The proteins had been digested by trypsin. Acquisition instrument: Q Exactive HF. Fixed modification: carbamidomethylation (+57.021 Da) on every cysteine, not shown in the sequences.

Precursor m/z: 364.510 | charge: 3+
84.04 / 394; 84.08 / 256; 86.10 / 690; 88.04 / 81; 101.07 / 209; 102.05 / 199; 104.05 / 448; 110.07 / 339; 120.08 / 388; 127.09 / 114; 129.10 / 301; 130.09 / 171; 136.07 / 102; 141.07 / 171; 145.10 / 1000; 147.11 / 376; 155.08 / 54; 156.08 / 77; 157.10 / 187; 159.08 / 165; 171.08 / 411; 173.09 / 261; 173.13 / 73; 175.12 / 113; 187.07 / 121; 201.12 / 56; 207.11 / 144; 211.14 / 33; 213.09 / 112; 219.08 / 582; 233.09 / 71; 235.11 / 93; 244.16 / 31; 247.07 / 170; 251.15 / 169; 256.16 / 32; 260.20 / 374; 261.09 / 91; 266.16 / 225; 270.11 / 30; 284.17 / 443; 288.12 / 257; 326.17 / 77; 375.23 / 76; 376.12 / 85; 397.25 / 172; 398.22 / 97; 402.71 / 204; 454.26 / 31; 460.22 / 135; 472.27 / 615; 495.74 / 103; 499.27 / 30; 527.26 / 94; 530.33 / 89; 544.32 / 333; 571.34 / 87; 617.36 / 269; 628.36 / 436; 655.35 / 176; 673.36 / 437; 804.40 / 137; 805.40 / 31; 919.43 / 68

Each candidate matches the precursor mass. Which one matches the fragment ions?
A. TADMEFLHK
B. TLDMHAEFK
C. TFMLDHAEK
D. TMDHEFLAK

The answer is A, TADMEFLHK. Matched ions (b and y): 12 for A, 2 for B, 2 for C and 3 for D.

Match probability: 99%
Interpreted peaks:
a2: 145.10
immonium L/I: 86.10
DM-CO internal: 219.08
immonium M: 104.05
y2: 284.17
y5: 673.36
immonium E-H2O: 84.04
immonium F: 120.08
y1: 147.11
immonium H: 110.07
y4: 544.32
y1-H2O: 129.10
b2: 173.09
b3: 288.12
immonium K-NH3: 84.08
y2-H2O: 266.16
y6++: 402.71
immonium E: 102.05
y5-H2O: 655.35
y3: 397.25
y1-NH3: 130.09
DM internal: 247.07
LH internal: 251.15
AD-CO internal: 159.08
y6: 804.40
y7++: 460.22
AD internal: 187.07
y8++: 495.74
FLH internal: 398.22
EFLH internal: 527.26
ME internal: 261.09
DME internal: 376.12
immonium D: 88.04
ME-CO internal: 233.09
y7: 919.43
b2-H2O: 155.08
b3-H2O: 270.11